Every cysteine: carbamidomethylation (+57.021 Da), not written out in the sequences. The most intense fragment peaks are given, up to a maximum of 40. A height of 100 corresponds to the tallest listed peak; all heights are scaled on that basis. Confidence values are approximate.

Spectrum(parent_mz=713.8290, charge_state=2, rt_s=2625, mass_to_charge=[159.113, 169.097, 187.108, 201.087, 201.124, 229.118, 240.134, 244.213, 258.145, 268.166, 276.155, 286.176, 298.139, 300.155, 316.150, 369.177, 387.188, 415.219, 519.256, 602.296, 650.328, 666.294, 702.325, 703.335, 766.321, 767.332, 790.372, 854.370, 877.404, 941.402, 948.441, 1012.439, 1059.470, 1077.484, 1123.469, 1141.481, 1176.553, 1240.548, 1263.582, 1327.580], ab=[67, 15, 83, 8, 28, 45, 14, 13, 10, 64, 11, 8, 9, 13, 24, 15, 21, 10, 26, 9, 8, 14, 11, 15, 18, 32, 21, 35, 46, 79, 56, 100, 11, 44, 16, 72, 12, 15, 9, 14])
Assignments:
m/z 276.155: y2 +EK
m/z 519.256: y4 +GW
m/z 666.294: y5 +M[Oxidation]
m/z 767.332: y6 +T
m/z 854.370: y7 +S
m/z 941.402: y8 +S
m/z 1012.439: y9 +A
m/z 1141.481: y10 +E
m/z 1240.548: y11 +V
m/z 1327.580: y12 +S
m/z 187.108: b2 +VS
m/z 286.176: b3 +V
m/z 415.219: b4 +E
m/z 258.145: y2-H2O
m/z 602.296: y5-CH4SO
m/z 703.335: y6-CH4SO
m/z 790.372: y7-CH4SO
m/z 877.404: y8-CH4SO
m/z 948.441: y9-CH4SO
m/z 1077.484: y10-CH4SO
m/z 1123.469: y10-H2O
m/z 1176.553: y11-CH4SO
m/z 1263.582: y12-CH4SO
m/z 169.097: b2-H2O
m/z 268.166: b3-H2O
m/z 159.113: a2
m/z 201.087: internal EA
m/z 201.124: internal VE-CO
m/z 229.118: internal VE
m/z 298.139: internal SVE-H2O
m/z 300.155: internal VEA
m/z 316.150: internal SVE
m/z 387.188: internal SVEA
Candidate peptides:
* VSVEASSTM[Oxidation]GWEK | 99%
PTMs: oxidation on M9
Calculated mass: 1425.6446 Da
Intensity explained: 92%
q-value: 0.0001
Neutral mass: 1425.643 Da
Residues the ladder does not order: G10-W11, E12-K13

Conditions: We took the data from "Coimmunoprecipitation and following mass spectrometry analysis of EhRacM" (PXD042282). This sample is of Entamoeba histolytica HM-1:IMSS origin. The sample: strain: HM-1:IMSS; material: trophozoites; genotype: empty vector (pEhEx-HA mock); treatment: DSP crosslinking; medium: BIS medium; extract: anti-HA co-immunoprecipitation eluate. Enzymatic digestion was performed using trypsin. Acquisition was done on Orbitrap Fusion Lumos.